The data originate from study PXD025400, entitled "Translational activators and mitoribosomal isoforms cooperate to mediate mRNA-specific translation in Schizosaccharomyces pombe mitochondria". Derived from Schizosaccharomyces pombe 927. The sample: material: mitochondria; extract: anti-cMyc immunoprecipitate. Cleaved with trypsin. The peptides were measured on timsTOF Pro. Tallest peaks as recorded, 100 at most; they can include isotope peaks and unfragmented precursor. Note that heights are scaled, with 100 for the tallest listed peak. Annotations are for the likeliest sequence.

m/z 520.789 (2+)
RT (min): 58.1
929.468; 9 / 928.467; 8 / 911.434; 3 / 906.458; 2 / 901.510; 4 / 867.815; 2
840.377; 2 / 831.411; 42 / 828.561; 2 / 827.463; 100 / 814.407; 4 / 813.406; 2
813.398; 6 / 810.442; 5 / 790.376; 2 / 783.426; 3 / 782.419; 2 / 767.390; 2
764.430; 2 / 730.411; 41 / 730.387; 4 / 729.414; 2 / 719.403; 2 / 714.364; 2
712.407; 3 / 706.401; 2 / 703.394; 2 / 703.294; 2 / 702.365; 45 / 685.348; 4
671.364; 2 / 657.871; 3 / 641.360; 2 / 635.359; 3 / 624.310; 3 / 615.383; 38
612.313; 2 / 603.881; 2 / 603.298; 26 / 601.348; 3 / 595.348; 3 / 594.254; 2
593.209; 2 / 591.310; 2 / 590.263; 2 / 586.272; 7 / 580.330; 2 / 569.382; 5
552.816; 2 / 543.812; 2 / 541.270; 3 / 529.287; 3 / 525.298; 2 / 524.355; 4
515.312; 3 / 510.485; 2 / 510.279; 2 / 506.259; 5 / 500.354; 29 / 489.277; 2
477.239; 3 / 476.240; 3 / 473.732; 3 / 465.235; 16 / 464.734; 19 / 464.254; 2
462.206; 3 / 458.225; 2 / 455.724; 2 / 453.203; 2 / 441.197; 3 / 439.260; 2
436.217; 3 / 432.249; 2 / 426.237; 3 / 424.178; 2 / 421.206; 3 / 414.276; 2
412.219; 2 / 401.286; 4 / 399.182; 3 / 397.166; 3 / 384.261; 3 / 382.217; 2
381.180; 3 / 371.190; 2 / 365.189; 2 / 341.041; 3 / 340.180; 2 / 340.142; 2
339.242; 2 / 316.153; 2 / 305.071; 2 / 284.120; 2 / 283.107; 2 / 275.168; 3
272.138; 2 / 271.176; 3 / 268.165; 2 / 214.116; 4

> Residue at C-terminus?
Residue: arginine (R).

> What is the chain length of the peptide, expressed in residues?
It contains 9 residues.

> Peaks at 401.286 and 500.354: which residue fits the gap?
Observed 99.068, residue mass 99.068, matched to valine (V).

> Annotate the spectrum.
401.286 -> y3, 500.354 -> y4, 615.383 -> y5, 730.411 -> y6, 827.463 -> y7, 214.116 -> b2, 271.176 -> y2-NH3, 384.261 -> y3-NH3, 712.407 -> y6-H2O, 810.442 -> y7-NH3

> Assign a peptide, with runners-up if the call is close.
NVPDDVLIR
Probability: 99%

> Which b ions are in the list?
b2.

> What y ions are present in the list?
y3, y4, y5, y6 and y7.

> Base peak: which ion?
m/z 827.463 corresponds to y7, i.e. the last 7 residues (PDDVLIR), charge 1+.

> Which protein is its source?
Uncharacterized dipeptidase C3A11.10c (SPAC3A11.10c, O14124), residues 283 to 291.